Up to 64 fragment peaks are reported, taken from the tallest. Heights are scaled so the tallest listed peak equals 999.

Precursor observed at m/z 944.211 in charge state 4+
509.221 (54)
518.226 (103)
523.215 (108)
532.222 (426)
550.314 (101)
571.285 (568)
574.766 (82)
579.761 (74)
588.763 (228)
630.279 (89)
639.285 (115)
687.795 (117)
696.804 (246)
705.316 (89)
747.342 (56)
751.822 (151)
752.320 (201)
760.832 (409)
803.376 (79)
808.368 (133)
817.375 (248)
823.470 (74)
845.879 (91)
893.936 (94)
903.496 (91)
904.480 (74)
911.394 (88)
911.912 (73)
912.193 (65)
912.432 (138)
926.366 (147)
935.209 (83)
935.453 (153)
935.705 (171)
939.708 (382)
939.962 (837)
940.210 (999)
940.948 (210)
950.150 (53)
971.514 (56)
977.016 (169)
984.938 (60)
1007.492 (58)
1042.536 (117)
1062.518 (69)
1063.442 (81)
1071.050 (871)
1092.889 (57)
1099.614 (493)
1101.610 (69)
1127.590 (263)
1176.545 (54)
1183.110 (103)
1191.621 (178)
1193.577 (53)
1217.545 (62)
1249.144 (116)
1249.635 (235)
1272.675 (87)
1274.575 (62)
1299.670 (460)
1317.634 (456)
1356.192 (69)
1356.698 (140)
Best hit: EGSSHNWQHITDQIGMFC[+57.0215]FTGLKPEQVERLTK
ID confidence: 0.90
Modified residues: carbamidomethylation on C18
Cleavages seen: 14 of 31
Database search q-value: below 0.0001
Species: Mus musculus
Measured neutral mass: 3772.815 Da
Residues the ladder does not order: E1-H5, N6-Q8, F19-G21, L22-K23, P24-K32
What each peak is:
1099.61 → y9
550.31 → y9^2
823.47 → y14^2
903.50 → y15^2 +C[+57.0215]
977.02 → y16^2 +F
1042.54 → y17^2 +M
1071.05 → y18^2 +G
1127.59 → y19^2 +I
1191.62 → y20^2 +Q
1249.14 → y21^2 +D
1299.67 → y22^2 +T
1356.19 → y23^2 +I
904.48 → y23^3
950.15 → y24^3 +H
1092.89 → y27^3 +NWQ
926.37 → b8
1063.44 → b9 +H
532.22 → b9^2
588.76 → b10^2 +I
639.29 → b11^2 +T
696.80 → b12^2 +D
760.83 → b13^2 +Q
817.38 → b14^2 +I
845.88 → b15^2 +G
911.39 → b16^2 +M
984.94 → b17^2 +F
1217.55 → b21^2
1062.52 → y18-NH3^2
1183.11 → y20-NH3^2
523.22 → b9-H2O^2
579.76 → b10-H2O^2
630.28 → b11-H2O^2
687.80 → b12-H2O^2
751.82 → b13-H2O^2
752.32 → b13-NH3^2
808.37 → b14-H2O^2
939.71 → precursor-H2O^4
939.96 → precursor-NH3^4
940.21 → precursor-NH3^4 M+1
1249.64 → y21^2 M+1
1356.70 → y23^2 M+1

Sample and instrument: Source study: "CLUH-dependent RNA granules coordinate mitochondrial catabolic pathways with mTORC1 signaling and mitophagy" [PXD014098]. The sample material stems from Mus musculus. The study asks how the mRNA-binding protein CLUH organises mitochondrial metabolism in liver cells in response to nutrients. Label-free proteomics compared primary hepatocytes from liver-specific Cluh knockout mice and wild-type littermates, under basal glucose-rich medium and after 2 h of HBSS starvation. Sample conditions: material: primary hepatocytes; genotype: liver-specific Cluh knockout. Enzyme used for proteolysis: trypsin. Acquisition details: instrument Q Exactive, fragmentation HCD.